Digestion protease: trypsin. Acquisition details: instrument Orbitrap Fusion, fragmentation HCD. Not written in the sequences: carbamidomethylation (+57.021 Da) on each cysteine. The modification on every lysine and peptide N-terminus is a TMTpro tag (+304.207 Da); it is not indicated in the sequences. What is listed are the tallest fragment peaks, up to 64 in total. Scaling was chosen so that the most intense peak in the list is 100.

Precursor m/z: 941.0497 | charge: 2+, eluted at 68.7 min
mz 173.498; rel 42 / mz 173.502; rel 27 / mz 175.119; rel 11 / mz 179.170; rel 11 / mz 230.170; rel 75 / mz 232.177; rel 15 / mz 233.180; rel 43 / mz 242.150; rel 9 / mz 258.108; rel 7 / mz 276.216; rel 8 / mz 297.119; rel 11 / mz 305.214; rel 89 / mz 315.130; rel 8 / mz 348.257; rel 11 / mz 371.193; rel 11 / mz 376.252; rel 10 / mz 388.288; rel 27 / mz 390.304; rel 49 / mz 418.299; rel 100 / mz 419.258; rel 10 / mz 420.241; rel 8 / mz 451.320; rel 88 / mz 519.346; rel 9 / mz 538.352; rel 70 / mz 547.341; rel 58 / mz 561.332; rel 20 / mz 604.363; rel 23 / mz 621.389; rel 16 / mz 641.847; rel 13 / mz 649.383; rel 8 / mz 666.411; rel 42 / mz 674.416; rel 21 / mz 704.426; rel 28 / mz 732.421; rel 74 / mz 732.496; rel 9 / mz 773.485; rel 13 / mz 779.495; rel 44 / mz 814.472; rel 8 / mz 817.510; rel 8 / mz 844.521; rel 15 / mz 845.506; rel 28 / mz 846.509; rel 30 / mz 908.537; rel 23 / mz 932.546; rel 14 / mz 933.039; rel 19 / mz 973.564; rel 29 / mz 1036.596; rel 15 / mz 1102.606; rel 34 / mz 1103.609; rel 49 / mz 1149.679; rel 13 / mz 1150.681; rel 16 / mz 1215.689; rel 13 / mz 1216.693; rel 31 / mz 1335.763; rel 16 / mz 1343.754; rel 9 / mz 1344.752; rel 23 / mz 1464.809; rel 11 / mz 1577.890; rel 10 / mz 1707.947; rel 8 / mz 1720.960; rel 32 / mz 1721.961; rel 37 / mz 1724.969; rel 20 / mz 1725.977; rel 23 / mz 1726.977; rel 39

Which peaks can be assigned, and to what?
y(1) 451.320 | y(2) 538.352 | y(3) 666.411 | y(4) 779.495 | y(5) 908.537 | y(6) 1036.596 | y(7) 1149.679 | b(1) 418.299 | b(2) 547.341 | b(3) 604.363 | b(4) 732.421 | b(5) 845.506 | b(6) 973.564 | b(7) 1102.606 | b(8) 1215.689 | b(9) 1343.754 | y(3)-17 649.383 | a(1) 390.304 | a(2) 519.346 | a(4) 704.426 | a(5) 817.510 | prec-17^2+ 932.546 | int(QL) 242.150 | int(QE) 258.108 | int(EGQ-18) 297.119 | int(EGQ) 315.130 | int(LQE) 371.193 | cleaved tag 305.214 | b(5) isotope 846.509 | y(7) isotope 1150.681

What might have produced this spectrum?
{"LEGQLQELQSK": "99%"}

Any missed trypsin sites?
Missed sites: 0.

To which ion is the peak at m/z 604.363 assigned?
m/z 604.363 is labelled b(3), which refers to the first 3 residues (LEG), charge 1+.

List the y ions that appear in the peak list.
y1, y2, y3, y4, y5, y6 and y7.

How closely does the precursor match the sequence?
Theory gives m/z 941.0505; the error is then -0.8 ppm.